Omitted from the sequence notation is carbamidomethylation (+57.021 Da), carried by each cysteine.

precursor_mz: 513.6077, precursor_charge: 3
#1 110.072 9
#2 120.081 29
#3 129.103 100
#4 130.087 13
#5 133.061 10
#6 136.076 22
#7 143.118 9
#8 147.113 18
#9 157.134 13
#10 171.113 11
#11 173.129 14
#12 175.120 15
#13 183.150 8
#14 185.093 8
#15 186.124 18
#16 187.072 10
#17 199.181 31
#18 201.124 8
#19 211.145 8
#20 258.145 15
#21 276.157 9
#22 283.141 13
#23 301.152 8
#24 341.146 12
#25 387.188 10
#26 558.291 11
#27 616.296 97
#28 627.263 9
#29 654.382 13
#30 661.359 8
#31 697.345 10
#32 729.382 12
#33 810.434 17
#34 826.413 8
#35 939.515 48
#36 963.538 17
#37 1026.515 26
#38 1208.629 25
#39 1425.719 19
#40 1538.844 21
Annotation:
147.11 → y(1) +K
276.16 → y(2) +E
616.30 → y(5) +PDQ
729.38 → y(6) +I
939.52 → y(8) +PI
1425.72 → y(13)
171.11 → b(2) +IG
697.35 → b(7)
810.43 → b(8) +I
129.10 → y(1)-H2O
130.09 → y(1)-NH3
258.15 → y(2)-H2O
387.19 → y(3)-NH3
143.12 → a(2)
301.15 → int. DGK
341.15 → int. PDQ
Sequences that fit:
1. IGEDGKPIIPDQEK - confident
Modified residues: none | Elemental formula: C67H111N17O24 | Calculated mass: 1537.7988 Da | Matched intensity: 54% | Bond coverage: 8 of 13 | Protein match: Cytochrome P450 (SMACR_00598, A0A8S8ZMZ3) | Protein positions: 450-463 | Protein's organism: Sordaria macrospora | Neutral mass: 1537.801 Da

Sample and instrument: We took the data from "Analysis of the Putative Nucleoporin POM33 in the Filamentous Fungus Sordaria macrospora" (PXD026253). The sample was taken from Sordaria macrospora. Experimental condition: material: mycelium; medium: biomalt maize medium (BMM), liquid; time: 3 days growth; extract: anti-TagRFP-T pulldown, in-gel tryptic digest. Protein digestion was performed with trypsin. Measurements were performed with Q Exactive HF as the instrument. Note that fragments of known charge are reported as if singly charged.